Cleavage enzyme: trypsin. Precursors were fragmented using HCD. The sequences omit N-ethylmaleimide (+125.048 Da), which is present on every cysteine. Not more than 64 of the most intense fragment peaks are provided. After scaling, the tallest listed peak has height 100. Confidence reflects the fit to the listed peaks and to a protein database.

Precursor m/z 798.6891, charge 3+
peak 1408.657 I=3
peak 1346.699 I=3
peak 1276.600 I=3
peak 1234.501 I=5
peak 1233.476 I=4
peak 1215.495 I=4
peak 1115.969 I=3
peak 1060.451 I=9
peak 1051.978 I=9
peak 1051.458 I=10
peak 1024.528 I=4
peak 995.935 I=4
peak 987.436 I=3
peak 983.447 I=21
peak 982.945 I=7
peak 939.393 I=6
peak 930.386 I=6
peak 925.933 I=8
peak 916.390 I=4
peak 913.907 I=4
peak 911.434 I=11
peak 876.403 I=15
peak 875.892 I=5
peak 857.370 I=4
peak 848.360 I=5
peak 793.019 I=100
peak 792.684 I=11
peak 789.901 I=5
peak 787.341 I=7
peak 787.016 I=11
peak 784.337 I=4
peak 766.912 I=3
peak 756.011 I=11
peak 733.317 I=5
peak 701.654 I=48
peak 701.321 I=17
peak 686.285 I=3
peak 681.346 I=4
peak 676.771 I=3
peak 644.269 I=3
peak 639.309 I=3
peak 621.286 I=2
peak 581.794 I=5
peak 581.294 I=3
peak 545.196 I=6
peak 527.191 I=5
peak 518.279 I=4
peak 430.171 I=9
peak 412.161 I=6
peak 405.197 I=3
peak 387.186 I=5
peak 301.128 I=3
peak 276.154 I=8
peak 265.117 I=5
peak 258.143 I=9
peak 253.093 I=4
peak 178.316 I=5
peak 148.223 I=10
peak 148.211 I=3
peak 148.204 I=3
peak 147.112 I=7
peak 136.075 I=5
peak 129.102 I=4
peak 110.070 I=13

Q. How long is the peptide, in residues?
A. Length: 20 residues.

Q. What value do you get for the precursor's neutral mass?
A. It is 2393.045 Da, since (m/z − 1.00728) × 3 gives that value.

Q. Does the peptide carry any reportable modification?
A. Negative.

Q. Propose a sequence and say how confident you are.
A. {"EYHDVSNAAMDHLTEYLEEK": "99%"}

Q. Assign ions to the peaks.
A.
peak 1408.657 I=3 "unknown"
peak 1346.699 I=3 "unknown"
peak 1276.600 I=3 "y10"
peak 1234.501 I=5 "unknown"
peak 1233.476 I=4 "b11"
peak 1215.495 I=4 "b11-H2O"
peak 1115.969 I=3 "b19-NH3++"
peak 1060.451 I=9 "unknown"
peak 1051.978 I=9 "unknown"
peak 1051.458 I=10 "y18++"
peak 1024.528 I=4 "y8"
peak 995.935 I=4 "unknown"
peak 987.436 I=3 "b9"
peak 983.447 I=21 "unknown"
peak 982.945 I=7 "y17++"
peak 939.393 I=6 "unknown"
peak 930.386 I=6 "b16-NH3++"
peak 925.933 I=8 "unknown"
peak 916.390 I=4 "b8"
peak 913.907 I=4 "unknown"
peak 911.434 I=11 "y7"
peak 876.403 I=15 "unknown"
peak 875.892 I=5 "y15++"
peak 857.370 I=4 "b15++"
peak 848.360 I=5 "b15-H2O++"
peak 793.019 I=100 "parent-NH3+++"
peak 792.684 I=11 "parent-H2O+++"
peak 789.901 I=5 "unknown"
peak 787.341 I=7 "unknown"
peak 787.016 I=11 "unknown"
peak 784.337 I=4 "b14-NH3++"
peak 766.912 I=3 "unknown"
peak 756.011 I=11 "unknown"
peak 733.317 I=5 "b13-H2O++"
peak 701.654 I=48 "unknown"
peak 701.321 I=17 "y18+++"
peak 686.285 I=3 "unknown"
peak 681.346 I=4 "y5"
peak 676.771 I=3 "b12-H2O++"
peak 644.269 I=3 "b5"
peak 639.309 I=3 "unknown"
peak 621.286 I=2 "unknown"
peak 581.794 I=5 "unknown"
peak 581.294 I=3 "y9++"
peak 545.196 I=6 "b4"
peak 527.191 I=5 "b4-H2O"
peak 518.279 I=4 "y4"
peak 430.171 I=9 "b3"
peak 412.161 I=6 "b3-H2O"
peak 405.197 I=3 "y3"
peak 387.186 I=5 "y3-H2O"
peak 301.128 I=3 "internal YH"
peak 276.154 I=8 "y2"
peak 265.117 I=5 "a2"
peak 258.143 I=9 "y2-H2O"
peak 253.093 I=4 "internal HD"
peak 178.316 I=5 "unknown"
peak 148.223 I=10 "unknown"
peak 148.211 I=3 "unknown"
peak 148.204 I=3 "unknown"
peak 147.112 I=7 "y1"
peak 136.075 I=5 "imm(Y)"
peak 129.102 I=4 "y1-H2O"
peak 110.070 I=13 "imm(H)"